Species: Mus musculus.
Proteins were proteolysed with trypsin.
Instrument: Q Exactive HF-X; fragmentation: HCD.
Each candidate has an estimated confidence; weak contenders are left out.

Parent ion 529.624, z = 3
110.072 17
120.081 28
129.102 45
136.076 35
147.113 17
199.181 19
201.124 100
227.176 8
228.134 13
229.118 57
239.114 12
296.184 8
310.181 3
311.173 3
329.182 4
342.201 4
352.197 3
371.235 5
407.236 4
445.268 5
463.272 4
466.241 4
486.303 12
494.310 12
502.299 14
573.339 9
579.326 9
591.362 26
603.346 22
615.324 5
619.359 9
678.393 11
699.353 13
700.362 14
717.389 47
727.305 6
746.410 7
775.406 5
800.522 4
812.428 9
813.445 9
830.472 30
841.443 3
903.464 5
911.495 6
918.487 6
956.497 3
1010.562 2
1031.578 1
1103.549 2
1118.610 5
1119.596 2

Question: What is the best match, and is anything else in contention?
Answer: LKELFDYSPPLHK [very high, 99%]

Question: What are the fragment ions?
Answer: 110.072 [Imm-H], 120.081 [Imm-F], 129.102 [y1-H2O], 136.076 [Imm-Y], 147.113 [y1], 296.184 [y5 2+], 494.310 [y4], 591.362 [y5], 678.393 [y6], 746.410 [b6], 1103.549 [y9]
Probably mixed in: DLLNTGGLQK [z=2] - 229.118 [b2], 342.201 [b3], 502.299 [y5], 603.346 [y6], 717.389 [y7], 830.472 [y8]